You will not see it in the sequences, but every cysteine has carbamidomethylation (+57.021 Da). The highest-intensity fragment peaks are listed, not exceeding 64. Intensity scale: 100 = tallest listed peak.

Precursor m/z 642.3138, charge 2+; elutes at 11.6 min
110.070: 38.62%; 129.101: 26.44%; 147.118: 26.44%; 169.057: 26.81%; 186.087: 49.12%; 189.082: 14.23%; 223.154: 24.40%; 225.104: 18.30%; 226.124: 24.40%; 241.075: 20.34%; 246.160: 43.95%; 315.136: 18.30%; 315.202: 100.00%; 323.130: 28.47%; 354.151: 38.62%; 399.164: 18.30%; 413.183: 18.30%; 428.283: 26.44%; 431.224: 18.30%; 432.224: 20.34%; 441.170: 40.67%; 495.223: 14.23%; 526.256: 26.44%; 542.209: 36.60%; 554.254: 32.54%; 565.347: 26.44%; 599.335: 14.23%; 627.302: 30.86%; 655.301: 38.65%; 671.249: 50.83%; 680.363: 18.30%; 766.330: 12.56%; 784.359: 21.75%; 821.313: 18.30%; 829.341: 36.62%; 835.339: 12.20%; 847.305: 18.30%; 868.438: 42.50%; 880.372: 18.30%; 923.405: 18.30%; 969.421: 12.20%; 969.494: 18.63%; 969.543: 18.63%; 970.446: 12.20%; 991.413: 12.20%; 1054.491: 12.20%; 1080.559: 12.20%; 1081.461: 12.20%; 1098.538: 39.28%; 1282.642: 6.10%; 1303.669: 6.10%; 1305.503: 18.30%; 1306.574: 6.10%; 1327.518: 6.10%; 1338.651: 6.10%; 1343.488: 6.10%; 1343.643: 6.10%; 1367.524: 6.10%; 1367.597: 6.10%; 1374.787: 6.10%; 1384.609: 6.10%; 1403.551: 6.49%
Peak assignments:
315.202: y3
428.283: y4
565.347: y5
680.363: y6
868.438: y8
969.494: y9
1098.538: y10
186.087: b2
315.136: b3
969.421: b9
129.101: y1-H2O
441.170: internal STDH
110.070: imm(H)
Top candidate: GQETSTDHLPAK
Conf.: 99%
Share of listed intensity explained: 33% | Precursor neutral mass: 1282.613 Da | Order taken from the database: G1-Q2, S5-T6, P10-K12

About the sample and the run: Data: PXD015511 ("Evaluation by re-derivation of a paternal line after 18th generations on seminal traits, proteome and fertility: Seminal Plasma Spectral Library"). Sample source (organism): Oryctolagus cuniculus. Recorded for this sample: strain: paternal line R; material: seminal plasma; extract: 1D SDS-PAGE gel slices, in-gel trypsin digest. Digestion enzyme: trypsin. The instrument in this experiment was TripleTOF 5600.